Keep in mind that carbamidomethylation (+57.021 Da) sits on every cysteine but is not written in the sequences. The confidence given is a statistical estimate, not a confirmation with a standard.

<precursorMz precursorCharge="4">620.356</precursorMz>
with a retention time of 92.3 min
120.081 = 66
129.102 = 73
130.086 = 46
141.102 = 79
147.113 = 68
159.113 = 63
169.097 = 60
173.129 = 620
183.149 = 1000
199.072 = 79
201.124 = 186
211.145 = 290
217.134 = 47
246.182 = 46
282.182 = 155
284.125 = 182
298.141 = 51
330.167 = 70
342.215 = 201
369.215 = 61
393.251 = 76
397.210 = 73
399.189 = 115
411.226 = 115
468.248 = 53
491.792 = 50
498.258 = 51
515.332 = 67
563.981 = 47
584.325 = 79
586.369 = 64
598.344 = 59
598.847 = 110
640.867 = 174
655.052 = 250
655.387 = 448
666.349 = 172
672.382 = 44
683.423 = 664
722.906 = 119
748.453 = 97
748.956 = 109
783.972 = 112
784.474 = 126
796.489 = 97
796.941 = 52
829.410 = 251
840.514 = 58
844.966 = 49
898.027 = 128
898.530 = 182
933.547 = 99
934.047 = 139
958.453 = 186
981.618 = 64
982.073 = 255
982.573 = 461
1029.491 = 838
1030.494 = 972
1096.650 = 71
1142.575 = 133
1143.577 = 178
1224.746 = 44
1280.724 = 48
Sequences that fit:
#1 SLESVPADLASAIKDGKIPAAVVAR: confident
Modified residues: none
Elemental formula: C109H188N30O35
Calculated monoisotopic mass: 2477.3853 Da
Share of listed intensity explained: 48%
Backbone bonds with an ion: 14 of 24
Explained peaks: 173.129 a2, 201.124 b2, 282.182 int(IPA), 284.125 int(PAD), 330.167 b3, 342.215 y7 2+, 397.210 int(PADL), 399.189 b4-H2O, 468.248 int(PADLA), 498.258 b5-H2O, 515.332 y5, 586.369 y6, 655.052 y20 3+, 655.387 y20 3+ 13C, 666.349 b7-H2O, 683.423 y7, 748.453 y15 2+, 748.956 y15 2+ 13C, 783.972 y16 2+, 784.474 y16 2+ 13C, 840.514 y17 2+, 898.027 y18 2+, 898.530 y18 2+ 13C, 933.547 y19 2+, 934.047 y19 2+ 13C, 981.618 y10, 982.073 y20 2+, 982.573 y20 2+ 13C, 1096.650 y11, 1224.746 y12

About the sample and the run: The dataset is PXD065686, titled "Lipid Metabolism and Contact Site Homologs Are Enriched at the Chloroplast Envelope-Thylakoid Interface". The sample derives from Lathyrus oleraceus. Cleaved with trypsin. Mass spectrometer used: Orbitrap Eclipse.